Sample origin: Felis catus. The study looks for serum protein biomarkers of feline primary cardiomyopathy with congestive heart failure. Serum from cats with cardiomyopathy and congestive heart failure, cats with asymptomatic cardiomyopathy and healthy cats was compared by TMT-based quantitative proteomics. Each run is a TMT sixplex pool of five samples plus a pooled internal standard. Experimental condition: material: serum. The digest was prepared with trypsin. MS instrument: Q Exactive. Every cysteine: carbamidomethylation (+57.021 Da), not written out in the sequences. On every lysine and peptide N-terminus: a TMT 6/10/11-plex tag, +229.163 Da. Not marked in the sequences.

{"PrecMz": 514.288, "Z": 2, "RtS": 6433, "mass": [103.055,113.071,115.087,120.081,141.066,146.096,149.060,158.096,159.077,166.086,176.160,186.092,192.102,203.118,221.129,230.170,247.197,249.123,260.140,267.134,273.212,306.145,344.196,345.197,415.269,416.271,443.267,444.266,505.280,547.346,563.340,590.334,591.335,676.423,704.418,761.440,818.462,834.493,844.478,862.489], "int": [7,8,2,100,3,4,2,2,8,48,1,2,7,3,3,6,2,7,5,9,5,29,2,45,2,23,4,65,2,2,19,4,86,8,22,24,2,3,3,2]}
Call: DVFLGTF (confident, 99%)
Formula: C47[13C]4H75N8[15N]O13 | Calculated monoisotopic mass: 1026.5589 Da | Protein: Albumin (ALB, P49064) | Protein's organism: Felis catus | Precursor neutral mass: 1026.561 Da | Cleavage: one end was not made by the enzyme | Stretches of unproven order: none
Peak annotations: {"Imm-F": 120.08, "b_3": 591.34, "b_2": 444.27, "y_1": 166.09, "b_1": 345.20, "y_3-18": 306.15, "b_5": 761.44, "a_2": 416.27, "b_4": 704.42, "a_3": 563.34, "y_2": 267.13, "a_4": 676.42, "GT internal": 159.08, "y_2-18": 249.12, "cleaved tag": 230.17, "b_6-18": 844.48, "GT-18 internal": 141.07, "a_6": 834.49, "b_6": 862.49, "p-18(2+)": 505.28}